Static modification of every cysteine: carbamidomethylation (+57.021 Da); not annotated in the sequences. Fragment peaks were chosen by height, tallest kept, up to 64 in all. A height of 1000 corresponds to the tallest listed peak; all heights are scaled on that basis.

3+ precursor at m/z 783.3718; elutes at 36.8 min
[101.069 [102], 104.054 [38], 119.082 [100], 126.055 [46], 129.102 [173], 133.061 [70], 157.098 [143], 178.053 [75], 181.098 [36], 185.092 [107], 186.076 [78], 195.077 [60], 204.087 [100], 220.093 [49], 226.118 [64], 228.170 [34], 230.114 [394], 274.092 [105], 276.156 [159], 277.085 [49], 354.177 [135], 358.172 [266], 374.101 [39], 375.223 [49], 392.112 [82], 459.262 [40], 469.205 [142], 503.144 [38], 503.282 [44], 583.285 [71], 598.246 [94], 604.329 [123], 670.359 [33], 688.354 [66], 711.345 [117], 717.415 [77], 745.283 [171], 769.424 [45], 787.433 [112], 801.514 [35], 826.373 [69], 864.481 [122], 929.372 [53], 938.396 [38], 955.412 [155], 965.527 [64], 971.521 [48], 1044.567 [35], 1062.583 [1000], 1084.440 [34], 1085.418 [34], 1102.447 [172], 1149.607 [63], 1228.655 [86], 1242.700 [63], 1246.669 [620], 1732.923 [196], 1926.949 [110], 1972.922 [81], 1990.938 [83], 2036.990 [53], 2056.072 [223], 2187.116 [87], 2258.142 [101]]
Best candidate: TQQPQQDEM[Oxidation]PSPTFLTQVKE 99%
Calculated monoisotopic mass: 2347.1002 Da | Explained intensity: 71% | Bond coverage: 16 of 19 | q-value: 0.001 | Observed mass: 2347.094 Da | Order not shown by the fragments: T1-Q2, P4-Q5, K19-E20
Marked peaks: 104.054 M immonium; 157.098 PS-CO internal; 185.092 PS internal; 226.118 QP internal; 228.170 VK internal; 230.114 b2; 276.156 y2; 277.085 EM[Oxidation] internal; 354.177 QQP internal; 358.172 b3; 374.101 DEM[Oxidation]-H2O internal; 375.223 y3; 392.112 DEM[Oxidation] internal; 459.262 PTFL internal; 469.205 PQQD internal; 503.282 y4; 583.285 b5; 598.246 PQQDE internal; 604.329 y5; 688.354 y12-H2O 2+; 711.345 b6; 717.415 y6; 745.283 PQQDEM[Oxidation] internal; 826.373 b7; 864.481 y7; 955.412 b8; 965.527 y8; 1044.567 y9-H2O; 1062.583 y9; 1084.440 b9-H2O; 1085.418 b9-NH3; 1102.447 b9; 1149.607 y10; 1228.655 y11-H2O; 1246.669 y11; 1926.949 y17-CH4SO; 1972.922 y17-H2O; 1990.938 y17

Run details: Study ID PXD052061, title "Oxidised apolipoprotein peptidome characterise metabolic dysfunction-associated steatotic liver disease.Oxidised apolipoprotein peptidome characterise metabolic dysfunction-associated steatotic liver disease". Sample source (organism): Homo sapiens. Recorded for this sample: material: serum. The samples were not digested with a protease. Recorded on Q Exactive.